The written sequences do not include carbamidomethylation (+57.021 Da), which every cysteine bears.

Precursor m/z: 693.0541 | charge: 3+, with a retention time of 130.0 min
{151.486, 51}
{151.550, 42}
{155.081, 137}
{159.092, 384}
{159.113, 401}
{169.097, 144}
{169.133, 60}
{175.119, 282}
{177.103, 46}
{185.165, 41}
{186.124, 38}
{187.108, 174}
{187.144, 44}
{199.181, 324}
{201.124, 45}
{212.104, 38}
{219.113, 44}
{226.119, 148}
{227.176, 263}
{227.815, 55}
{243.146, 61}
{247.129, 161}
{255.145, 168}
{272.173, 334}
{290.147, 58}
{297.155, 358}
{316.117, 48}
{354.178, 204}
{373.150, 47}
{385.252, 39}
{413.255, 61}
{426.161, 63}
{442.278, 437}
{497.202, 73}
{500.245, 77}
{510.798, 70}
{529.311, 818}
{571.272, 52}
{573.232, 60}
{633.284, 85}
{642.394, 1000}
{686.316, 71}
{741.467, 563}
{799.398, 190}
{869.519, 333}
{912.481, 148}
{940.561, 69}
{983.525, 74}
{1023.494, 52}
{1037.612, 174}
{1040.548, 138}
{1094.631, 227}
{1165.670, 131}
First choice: ILWADEALAGPAQVLSGLPR
Match probability: 99%
Also possible: none
Formula: C95H153N25O27 | Calculated monoisotopic mass: 2076.1368 Da | Intensity explained: 80% | Cleavages seen: 15 of 19 | Protein match: Ribosomal RNA small subunit methyltransferase E (Pden_0624, A1AZP2) | Location: 162-181 | Protein's organism: Paracoccus denitrificans | Residues whose order the peaks leave open: A4-A7
Annotation:
{151.486, 51} = unassigned
{151.550, 42} = unassigned
{155.081, 137} = internal GP
{159.092, 384} = imm(W)
{159.113, 401} = unassigned
{169.097, 144} = internal PA
{169.133, 60} = unassigned
{175.119, 282} = y(1)
{177.103, 46} = unassigned
{185.165, 41} = unassigned
{186.124, 38} = unassigned
{187.108, 174} = unassigned
{187.144, 44} = unassigned
{199.181, 324} = a(2)
{201.124, 45} = internal LS
{212.104, 38} = unassigned
{219.113, 44} = unassigned
{226.119, 148} = internal AGP
{227.176, 263} = b(2)
{227.815, 55} = unassigned
{243.146, 61} = unassigned
{247.129, 161} = unassigned
{255.145, 168} = y(2)-NH3
{272.173, 334} = y(2)
{290.147, 58} = unassigned
{297.155, 358} = internal PAQ
{316.117, 48} = internal ADE
{354.178, 204} = internal GPAQ
{373.150, 47} = internal WAD
{385.252, 39} = y(3)
{413.255, 61} = b(3)
{426.161, 63} = unassigned
{442.278, 437} = y(4)
{497.202, 73} = unassigned
{500.245, 77} = unassigned
{510.798, 70} = y(10)-NH3(2+)
{529.311, 818} = y(5)
{571.272, 52} = unassigned
{573.232, 60} = unassigned
{633.284, 85} = unassigned
{642.394, 1000} = y(6)
{686.316, 71} = unassigned
{741.467, 563} = y(7)
{799.398, 190} = b(7)
{869.519, 333} = y(8)
{912.481, 148} = b(8)
{940.561, 69} = y(9)
{983.525, 74} = b(9)
{1023.494, 52} = unassigned
{1037.612, 174} = y(10)
{1040.548, 138} = b(10)
{1094.631, 227} = y(11)
{1165.670, 131} = y(12)

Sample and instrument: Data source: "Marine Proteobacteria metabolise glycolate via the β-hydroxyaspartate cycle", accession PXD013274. The sample comes from Paracoccus denitrificans PD1222. The protein sample was treated with trypsin for digestion. Data were collected on Q Exactive.